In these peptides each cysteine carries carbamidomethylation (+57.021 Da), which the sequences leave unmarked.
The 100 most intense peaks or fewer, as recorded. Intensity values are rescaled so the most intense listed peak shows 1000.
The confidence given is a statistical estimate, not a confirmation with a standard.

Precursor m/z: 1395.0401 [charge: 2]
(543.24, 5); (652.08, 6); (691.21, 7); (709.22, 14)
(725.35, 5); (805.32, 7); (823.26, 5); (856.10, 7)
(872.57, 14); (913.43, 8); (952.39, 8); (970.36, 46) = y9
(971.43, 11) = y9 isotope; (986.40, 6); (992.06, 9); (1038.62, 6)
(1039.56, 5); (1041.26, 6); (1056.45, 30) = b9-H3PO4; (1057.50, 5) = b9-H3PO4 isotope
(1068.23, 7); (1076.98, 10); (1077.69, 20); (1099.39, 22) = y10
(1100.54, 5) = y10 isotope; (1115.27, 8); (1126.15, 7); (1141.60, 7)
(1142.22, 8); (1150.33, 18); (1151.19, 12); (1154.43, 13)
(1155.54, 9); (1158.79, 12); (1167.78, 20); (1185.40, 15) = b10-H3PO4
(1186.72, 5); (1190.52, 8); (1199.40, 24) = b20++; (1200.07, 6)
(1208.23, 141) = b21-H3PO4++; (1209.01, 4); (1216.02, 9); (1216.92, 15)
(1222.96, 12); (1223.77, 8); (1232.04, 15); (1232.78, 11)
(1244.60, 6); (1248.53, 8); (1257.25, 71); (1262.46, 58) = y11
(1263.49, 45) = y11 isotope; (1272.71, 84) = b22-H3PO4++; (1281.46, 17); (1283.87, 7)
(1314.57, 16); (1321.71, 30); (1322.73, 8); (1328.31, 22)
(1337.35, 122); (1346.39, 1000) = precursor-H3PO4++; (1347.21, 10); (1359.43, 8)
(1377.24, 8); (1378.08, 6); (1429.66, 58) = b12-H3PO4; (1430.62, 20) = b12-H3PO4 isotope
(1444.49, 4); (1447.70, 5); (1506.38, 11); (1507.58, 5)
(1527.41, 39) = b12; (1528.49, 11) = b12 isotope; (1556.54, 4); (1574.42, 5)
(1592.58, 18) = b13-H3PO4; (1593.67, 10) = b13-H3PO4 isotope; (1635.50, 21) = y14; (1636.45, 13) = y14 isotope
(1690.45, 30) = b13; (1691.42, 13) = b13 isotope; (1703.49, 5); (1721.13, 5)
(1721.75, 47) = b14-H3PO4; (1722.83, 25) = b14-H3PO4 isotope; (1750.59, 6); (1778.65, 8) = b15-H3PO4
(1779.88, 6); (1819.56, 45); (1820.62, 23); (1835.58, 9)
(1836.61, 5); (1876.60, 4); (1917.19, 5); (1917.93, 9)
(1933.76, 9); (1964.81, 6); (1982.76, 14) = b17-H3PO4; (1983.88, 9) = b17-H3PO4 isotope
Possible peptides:
* VEEKKEES[Phospho]DEEDYEGGFGLFDEE (prob. 99%)
Intensity explained: 68%
Bonds covered: 5 of 22
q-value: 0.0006

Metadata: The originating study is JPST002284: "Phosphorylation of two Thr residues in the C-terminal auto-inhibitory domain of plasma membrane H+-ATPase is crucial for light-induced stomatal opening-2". The sample comes from Arabidopsis thaliana. Experimental condition: material: guard cell protoplasts; extract: phosphopeptide enrichment (HAMMOC titania). Cleaved with trypsin. Instrument = LTQ Orbitrap. The fragment scans are low resolution (about ±0.5 m/z).